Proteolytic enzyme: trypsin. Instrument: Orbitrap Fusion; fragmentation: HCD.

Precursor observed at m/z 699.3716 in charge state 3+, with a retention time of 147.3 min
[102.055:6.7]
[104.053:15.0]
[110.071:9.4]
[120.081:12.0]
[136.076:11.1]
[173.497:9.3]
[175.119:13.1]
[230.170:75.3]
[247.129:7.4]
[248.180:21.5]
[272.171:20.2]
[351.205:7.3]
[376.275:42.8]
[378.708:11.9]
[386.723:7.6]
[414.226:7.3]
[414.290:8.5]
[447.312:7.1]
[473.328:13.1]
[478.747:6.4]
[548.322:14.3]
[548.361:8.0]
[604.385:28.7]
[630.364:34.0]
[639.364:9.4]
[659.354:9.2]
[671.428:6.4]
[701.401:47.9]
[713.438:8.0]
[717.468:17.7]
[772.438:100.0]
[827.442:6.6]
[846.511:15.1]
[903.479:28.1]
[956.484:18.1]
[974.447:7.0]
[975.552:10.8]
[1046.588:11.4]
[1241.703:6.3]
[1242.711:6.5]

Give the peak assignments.
b6 = 772.438, whole tag = 230.170, b5 = 701.401, y1 = 376.275, b4 = 630.364, y2 = 604.385, b7 = 903.479, y3 = 717.468, y4 = 846.511, imm M = 104.053, y6 = 1046.588, y5 = 975.552, b2 = 414.290, imm E = 102.055

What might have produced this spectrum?
[TMT6plex]-AITDAAMM[Oxidation]AEELK[Succinyl]K[TMT6plex]
Estimated confidence: 90%
Other contenders: nothing close

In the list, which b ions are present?
b2, b4, b5, b6 and b7.

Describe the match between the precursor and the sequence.
The calculated value is m/z 699.3722, and the resulting error is -0.8 ppm.